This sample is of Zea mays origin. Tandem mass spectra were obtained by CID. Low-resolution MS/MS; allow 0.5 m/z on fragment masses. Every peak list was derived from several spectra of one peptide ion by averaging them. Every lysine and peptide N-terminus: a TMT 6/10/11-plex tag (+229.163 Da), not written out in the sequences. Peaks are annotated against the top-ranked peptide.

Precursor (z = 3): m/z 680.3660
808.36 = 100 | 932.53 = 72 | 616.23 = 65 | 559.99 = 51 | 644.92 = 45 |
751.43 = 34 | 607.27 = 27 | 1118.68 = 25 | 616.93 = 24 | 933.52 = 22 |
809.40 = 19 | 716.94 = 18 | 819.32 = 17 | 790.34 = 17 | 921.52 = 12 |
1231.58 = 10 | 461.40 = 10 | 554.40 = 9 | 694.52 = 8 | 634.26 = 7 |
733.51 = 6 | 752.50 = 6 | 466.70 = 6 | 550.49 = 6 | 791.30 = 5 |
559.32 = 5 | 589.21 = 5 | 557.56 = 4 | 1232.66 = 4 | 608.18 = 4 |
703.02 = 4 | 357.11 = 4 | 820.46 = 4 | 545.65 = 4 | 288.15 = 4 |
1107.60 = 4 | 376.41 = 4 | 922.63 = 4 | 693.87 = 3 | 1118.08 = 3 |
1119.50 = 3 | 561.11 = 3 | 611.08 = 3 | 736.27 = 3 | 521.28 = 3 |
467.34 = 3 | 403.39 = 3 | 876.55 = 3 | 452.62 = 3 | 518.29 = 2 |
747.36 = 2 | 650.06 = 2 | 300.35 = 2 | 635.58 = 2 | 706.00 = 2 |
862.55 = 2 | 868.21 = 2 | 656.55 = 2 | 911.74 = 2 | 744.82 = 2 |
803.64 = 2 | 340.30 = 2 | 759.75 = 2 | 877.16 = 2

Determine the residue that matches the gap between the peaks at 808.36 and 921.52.
Gap 113.16: leucine or isoleucine (L/I), residue mass 113.08.

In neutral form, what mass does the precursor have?
It comes to 2038.076 Da, via (m/z − 1.00728) × 3.

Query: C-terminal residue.
Arginine, written R.

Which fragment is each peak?
288.15 (y2), 403.39 (y3), 607.27 (y5), 694.52 (y6), 751.43 (y7), 376.41 (y7++), 808.36 (y8), 921.52 (y9), 461.40 (y9++), 1107.60 (y10), 554.40 (y10++), 611.08 (y11++), 932.53 (b6), 1118.68 (b7), 559.99 (b7++), 1231.58 (b8), 616.23 (b8++), 644.92 (b9++), 716.94 (b11++), 876.55 (b14++), 589.21 (y5-H2O), 790.34 (y8-H2O), 819.32 (b5 or b13++), 608.18 (y5 iso1), 752.50 (y7 iso1), 791.30 (y8-H2O iso1), 809.40 (y8 iso1), 922.63 (y9 iso1), 933.52 (b6 iso1), 1119.50 (b7 iso1), 1232.66 (b8 iso1)

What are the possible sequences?
IIAEYIWIGGSGM[Oxidation]DLR
Match probability: 99%

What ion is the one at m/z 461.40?
The ion y9++ gives the peak at m/z 461.40; it corresponds to the last 9 residues (IGGSGMDLR), charge 2+.